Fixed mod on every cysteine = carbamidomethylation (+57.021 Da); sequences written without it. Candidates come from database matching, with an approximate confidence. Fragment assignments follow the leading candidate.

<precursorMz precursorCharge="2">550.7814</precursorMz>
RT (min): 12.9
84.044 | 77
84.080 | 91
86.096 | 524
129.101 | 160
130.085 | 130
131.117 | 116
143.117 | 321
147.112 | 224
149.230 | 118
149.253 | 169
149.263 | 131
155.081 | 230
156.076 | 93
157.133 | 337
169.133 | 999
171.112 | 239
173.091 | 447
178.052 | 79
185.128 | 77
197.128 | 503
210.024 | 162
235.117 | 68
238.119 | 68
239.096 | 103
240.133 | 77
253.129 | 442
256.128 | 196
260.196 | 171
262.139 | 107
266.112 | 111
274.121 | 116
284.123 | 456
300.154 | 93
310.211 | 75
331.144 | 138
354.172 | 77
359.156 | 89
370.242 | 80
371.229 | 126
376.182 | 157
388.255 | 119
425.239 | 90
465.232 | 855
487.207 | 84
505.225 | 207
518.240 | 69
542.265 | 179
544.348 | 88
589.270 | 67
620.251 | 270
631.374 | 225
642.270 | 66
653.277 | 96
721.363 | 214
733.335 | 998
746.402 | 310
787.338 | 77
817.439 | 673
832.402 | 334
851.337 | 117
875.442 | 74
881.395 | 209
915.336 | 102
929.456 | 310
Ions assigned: y1 = 147.112, y2 = 260.196, y3 = 388.255, y5 = 544.348, y6 = 631.374, y7 = 746.402, y8 = 817.439, b2 = 284.123, y1-H2O = 129.101, y1-NH3 = 130.085, y3-H2O = 370.242, y3-NH3 = 371.229, b2-H2O = 266.112, a2 = 256.128, prec-NH3++ = 542.265, DSGV internal = 359.156, immonium E-H2O = 84.044, immonium K-NH3 = 84.080, immonium L/I = 86.096
ID: (+26)-EQADSGVQLK
Match confidence: very likely
Modified residues: an acetaldehyde adduct on the N-terminus; Precursor mass error: -2.5 ppm; Matched intensity: 29%; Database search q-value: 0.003; Protein's organism: Methanococcus maripaludis; Precursor neutral mass: 1099.548 Da

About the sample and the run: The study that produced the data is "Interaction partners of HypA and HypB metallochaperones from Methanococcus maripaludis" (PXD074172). Sample from Methanococcus maripaludis. Conditions of this sample: material: Strep-Tactin affinity-purified protein complexes. The proteins had been digested by trypsin. Instrument | Orbitrap Fusion Lumos.